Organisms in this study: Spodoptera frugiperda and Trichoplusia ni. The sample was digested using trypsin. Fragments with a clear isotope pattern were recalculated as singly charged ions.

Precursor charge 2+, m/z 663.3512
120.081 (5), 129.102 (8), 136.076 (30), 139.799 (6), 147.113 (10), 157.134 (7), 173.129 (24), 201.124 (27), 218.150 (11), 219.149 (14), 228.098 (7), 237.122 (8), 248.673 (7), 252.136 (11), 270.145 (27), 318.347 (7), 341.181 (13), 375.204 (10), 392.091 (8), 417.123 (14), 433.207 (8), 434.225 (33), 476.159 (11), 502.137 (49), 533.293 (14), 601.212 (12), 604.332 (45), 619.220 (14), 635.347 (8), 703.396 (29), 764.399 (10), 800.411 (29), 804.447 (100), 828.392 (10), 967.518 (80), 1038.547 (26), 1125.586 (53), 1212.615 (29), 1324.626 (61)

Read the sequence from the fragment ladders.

Taking the precursor at m/z 663.3512 with its charge of 2+, we get a neutral mass of 1324.688 Da.

y ions in order from the C-terminus, measured from water plus a proton (19.018):
y1 147.113: +128.095 = K
y2 218.150: +71.037 = A
y4 434.225: +216.075 = possibly D + T, or E + S (order not shown)
y5 533.293: +99.068 = V
y6 604.332: +71.039 = A
y7 703.396: +99.064 = V
y8 804.447: +101.051 = T
y9 967.518: +163.071 = Y
y10 1038.547: +71.029 = A
y11 1125.586: +87.039 = S
y12 1212.615: +87.029 = S
From the final y ion to the whole peptide (MH+): 113.08 = L/I

Sequence with mass gaps: LSSAYTVAV{216.075}AK. Each L may be isoleucine.

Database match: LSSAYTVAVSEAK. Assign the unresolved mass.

Gap 216.075 -> SE (216.075)
Its calculated mass is 1324.687 Da, and the precursor gives 1324.688.

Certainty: 0.99
Peak assignments:
| m/z | ion |
|---|---|
| 804.447 | y8+ |
| 967.518 | y9+ |
| 1125.586 | y11+ |
| 604.332 | y6+ |
| 434.225 | y4+ |
| 136.076 | imm Y |
| 703.396 | y7+ |
| 1212.615 | y12+ |
| 270.145 | b3-H2O+ |
| 201.124 | b2+ |
| 1038.547 | y10+ |
| 173.129 | a2+ |
| 533.293 | y5+ |
| 341.181 | b4-H2O+ |
| 218.150 | y2+ |
| 147.113 | y1+ |
| 129.102 | y1-H2O+ |